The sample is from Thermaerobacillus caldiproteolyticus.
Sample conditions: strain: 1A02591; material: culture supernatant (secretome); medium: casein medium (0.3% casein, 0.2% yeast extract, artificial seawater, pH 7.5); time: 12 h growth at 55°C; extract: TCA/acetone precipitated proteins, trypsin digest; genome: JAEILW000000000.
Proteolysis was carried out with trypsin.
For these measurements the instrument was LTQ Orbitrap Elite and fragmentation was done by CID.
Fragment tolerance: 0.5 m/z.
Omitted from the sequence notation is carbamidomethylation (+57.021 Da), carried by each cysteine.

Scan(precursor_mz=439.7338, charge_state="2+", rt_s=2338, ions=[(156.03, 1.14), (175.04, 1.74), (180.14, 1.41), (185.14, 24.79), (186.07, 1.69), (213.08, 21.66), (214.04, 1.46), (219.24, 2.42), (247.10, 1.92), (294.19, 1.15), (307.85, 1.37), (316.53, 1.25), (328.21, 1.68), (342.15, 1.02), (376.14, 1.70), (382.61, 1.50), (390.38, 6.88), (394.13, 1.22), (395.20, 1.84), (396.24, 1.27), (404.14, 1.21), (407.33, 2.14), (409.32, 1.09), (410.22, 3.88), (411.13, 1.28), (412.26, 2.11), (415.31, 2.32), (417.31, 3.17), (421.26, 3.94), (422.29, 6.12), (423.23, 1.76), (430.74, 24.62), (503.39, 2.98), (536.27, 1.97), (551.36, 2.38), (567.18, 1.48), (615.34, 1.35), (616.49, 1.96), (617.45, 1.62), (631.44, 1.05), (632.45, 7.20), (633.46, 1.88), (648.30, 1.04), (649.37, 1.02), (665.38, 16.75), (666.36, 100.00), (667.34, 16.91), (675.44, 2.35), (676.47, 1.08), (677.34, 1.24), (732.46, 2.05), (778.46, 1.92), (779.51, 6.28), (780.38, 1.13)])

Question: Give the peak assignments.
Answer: 666.36 = y5, 185.14 = a2, 430.74 = prec-H2O 2+, 213.08 = b2, 667.34 = y5 isotope, 390.38 = y6 2+, 779.51 = y6, 422.29 = y3, 551.36 = y4, 732.46 = b6, 423.23 = y3 isotope, 780.38 = y6 isotope

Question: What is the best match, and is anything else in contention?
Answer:
- VIDEQFK: firm, 99%

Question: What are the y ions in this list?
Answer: y3, y4, y5 and y6.

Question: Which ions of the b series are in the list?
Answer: b2 and b6.

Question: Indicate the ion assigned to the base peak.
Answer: The peak at m/z 666.36 is y5: the last 5 residues (DEQFK), charge 1+.

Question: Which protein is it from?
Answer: Lipoprotein (HNR31_002340, A0A7V9Z7M0), residues 258 to 264.